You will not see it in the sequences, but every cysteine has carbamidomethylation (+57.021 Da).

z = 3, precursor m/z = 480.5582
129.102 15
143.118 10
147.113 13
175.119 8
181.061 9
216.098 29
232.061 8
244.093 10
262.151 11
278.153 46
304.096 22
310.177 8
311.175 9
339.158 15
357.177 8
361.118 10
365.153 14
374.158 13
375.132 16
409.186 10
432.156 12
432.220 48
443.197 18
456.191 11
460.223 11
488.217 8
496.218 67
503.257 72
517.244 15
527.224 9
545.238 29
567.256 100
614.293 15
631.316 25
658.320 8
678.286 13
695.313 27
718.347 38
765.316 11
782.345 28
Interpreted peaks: {"y1": 175.119, "int. SQ": 216.098, "int. GDA": 244.093, "y2": 262.151, "b3": 304.096, "y6-H2O++": 339.158, "int. GDAI": 357.177, "b4": 375.132, "y3": 409.186, "y4-CH4SO": 432.220, "a5": 460.223, "b5": 488.217, "y4": 496.218, "y5-CH4SO": 503.257, "a6": 517.244, "b6-H2O": 527.224, "b6": 545.238, "y5": 567.256, "y6-CH4SO": 631.316, "b7": 658.320, "y6-NH3": 678.286, "y6": 695.313, "y7-CH4SO": 718.347, "y7-NH3": 765.316, "y7": 782.345}
ID: MGDAIGISQASM[Oxidation]SR [99%]
Modified residues: oxidation on M12; Chemical formula: C56H98N18O22S2; Mass error: -1.2 ppm; Share of listed intensity explained: 75%; Backbone bonds with an ion: 11 of 13; Source protein: Putative nuclease HARBI1 (HARBI1, Q96MB7); Neutral mass: 1438.653 Da; Stretches of unproven order: M1-D3

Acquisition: This sample is of Homo sapiens origin. The sample was digested using trypsin. Fragmentation was done with HCD.